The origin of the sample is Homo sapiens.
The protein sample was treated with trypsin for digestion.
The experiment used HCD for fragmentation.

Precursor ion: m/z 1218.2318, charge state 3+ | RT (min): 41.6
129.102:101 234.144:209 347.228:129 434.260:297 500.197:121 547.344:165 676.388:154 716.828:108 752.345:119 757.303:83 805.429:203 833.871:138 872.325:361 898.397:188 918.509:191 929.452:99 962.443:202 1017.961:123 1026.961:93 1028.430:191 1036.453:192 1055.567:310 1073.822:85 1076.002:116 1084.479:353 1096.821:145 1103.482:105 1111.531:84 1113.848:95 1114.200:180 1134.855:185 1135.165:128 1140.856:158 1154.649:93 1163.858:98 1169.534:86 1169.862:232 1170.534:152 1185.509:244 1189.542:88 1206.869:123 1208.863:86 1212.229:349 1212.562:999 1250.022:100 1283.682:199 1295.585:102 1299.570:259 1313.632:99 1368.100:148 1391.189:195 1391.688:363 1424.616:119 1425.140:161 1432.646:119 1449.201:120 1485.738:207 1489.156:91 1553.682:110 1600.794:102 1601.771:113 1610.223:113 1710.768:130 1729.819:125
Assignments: y2 +SK = 234.14; y3 +L = 347.23; y4 +S = 434.26; y5 +L = 547.34; y6 +E = 676.39; y7 +E = 805.43; y8 +L = 918.51; y9 +H = 1055.57; y10 +V = 1154.65; y11 +E = 1283.68; y13 +SD = 1485.74; y14 +D = 1600.79; y15 +E = 1729.82; y16^2 +K = 929.45; y24^2 = 1391.19; b5 = 500.20; b7 +QE = 757.30; b8 +D = 872.33; b9 +R = 1028.43; b12 +PGL = 1295.59; b13 +H = 1432.65; b13^2 = 716.83; b14^2 +A = 752.35; b15^2 +Y = 833.87; b16^2 +E = 898.40; b17^2 +K = 962.44; b18^2 +E = 1026.96; b19^2 +D = 1084.48; b21^2 +SD = 1185.51; b22^2 +E = 1250.02; b23^2 +V = 1299.57; b24^2 +H = 1368.10; b25^2 +L = 1424.62; b26^2 +E = 1489.16; b27^2 +E = 1553.68; b28^2 +L = 1610.22; y1-H2O = 129.10; y20-H2O^2 = 1170.53; b18-H2O^2 = 1017.96; precursor-H2O^3 = 1212.23; precursor-NH3^3 = 1212.56; y24^2 iso1 = 1391.69
Call: SPEGEQEDRPGLHAYEKEDSDEVHLEELSLSK (near certain)
Mods: none; Precursor error: -2.1 ppm; Bonds covered: 22 of 31; Measured neutral mass: 3651.674 Da